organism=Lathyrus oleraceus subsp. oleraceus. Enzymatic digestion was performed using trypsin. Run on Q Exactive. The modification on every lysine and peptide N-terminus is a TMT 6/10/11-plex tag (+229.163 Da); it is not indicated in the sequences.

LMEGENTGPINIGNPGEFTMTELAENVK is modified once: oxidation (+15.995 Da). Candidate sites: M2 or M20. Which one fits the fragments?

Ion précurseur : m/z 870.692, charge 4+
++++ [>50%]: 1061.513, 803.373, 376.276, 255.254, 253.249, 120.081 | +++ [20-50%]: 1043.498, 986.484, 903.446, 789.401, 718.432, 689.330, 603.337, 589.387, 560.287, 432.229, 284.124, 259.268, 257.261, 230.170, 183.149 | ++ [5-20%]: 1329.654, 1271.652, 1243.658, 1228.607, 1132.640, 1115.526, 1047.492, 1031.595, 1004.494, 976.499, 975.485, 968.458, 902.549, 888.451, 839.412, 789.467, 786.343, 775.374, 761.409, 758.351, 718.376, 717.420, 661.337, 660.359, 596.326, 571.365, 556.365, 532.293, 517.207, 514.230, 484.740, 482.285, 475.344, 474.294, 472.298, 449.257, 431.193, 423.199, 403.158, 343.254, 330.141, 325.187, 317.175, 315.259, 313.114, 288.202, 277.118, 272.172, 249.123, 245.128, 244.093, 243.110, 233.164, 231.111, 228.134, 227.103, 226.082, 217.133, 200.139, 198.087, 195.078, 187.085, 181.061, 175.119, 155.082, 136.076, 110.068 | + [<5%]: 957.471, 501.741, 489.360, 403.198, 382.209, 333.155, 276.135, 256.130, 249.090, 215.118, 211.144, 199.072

The fragment evidence, b5 at 789.401, b6 at 903.446 and b8 at 1061.513, agrees with M20 but not with M2. The modification is placed on M20, which gives LMEGENTGPINIGNPGEFTM[+15.9949]TELAENVK.

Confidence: confident
Interpreted peaks: 120.081 [immonium F], 230.170 [intact tag], 256.130 [internal-TGP], 284.124 [internal-PGE], 315.259 [a1], 325.187 [internal-PIN], 343.254 [b1], 376.276 [y1], 382.209 [internal-GPIN], 431.193 [internal-PGEF], 474.294 [b2], 475.344 [y2], 589.387 [y3], 603.337 [b3], 660.359 [b4], 718.432 [y4], 761.409 [a5], 789.401 [b5], 789.467 [y5], 902.549 [y6], 903.446 [b6], 976.499 [a7], 986.484 [b7-H2O], 1004.494 [b7], 1031.595 [y7], 1043.498 [b8-H2O], 1061.513 [b8], 1132.640 [y8], 1243.658 [a10], 1271.652 [b10]